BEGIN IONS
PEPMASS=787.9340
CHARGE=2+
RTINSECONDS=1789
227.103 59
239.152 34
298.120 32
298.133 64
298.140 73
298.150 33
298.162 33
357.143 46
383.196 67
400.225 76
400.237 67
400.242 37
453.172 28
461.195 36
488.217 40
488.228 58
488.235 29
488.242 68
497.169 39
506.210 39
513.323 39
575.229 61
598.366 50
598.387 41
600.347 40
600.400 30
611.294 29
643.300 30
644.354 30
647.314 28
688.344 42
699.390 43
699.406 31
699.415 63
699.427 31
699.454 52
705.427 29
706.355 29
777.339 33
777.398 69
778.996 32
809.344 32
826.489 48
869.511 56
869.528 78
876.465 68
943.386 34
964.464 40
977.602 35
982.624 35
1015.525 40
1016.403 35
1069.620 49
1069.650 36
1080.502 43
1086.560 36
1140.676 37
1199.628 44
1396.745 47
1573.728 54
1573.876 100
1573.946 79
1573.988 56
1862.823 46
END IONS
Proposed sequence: [-17.0265]-QPPEASIAVVSIPRQ (0.99)
PTMs: cyclisation to pyroglutamate on the N-terminus
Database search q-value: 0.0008
Taxon: Homo sapiens
Residues the ladder does not order: Q1-E4, P13-Q15
Peaks accounted for: 400.23 (y(3)), 513.32 (y(4)), 600.35 (y(5)), 699.42 (y(6)), 869.53 (y(8)), 982.62 (y(9)), 1069.65 (y(10)), 1140.68 (y(11)), 506.21 (b(5)), 706.36 (b(7)), 777.40 (b(8)), 876.47 (b(9)), 383.20 (y(3)-NH3), 488.22 (b(5)-H2O), 575.23 (b(6)-H2O), 688.34 (b(7)-H2O), 298.14 (internal PEA)

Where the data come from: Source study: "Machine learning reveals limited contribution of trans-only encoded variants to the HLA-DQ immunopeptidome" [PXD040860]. organism=Homo sapiens. Experimental condition: run type: fraction series; strain: IHW09075; material: HLA-homozygous B lymphoblastoid cells; medium: RPMI with 15% fetal bovine serum and sodium pyruvate; extract: HLA-DQ-bound peptides (SPVL3 antibody affinity eluate); fraction: RP-HPLC fraction 22. The experiment did not involve protease digestion of the sample. Note that the instrument was TripleTOF 5600.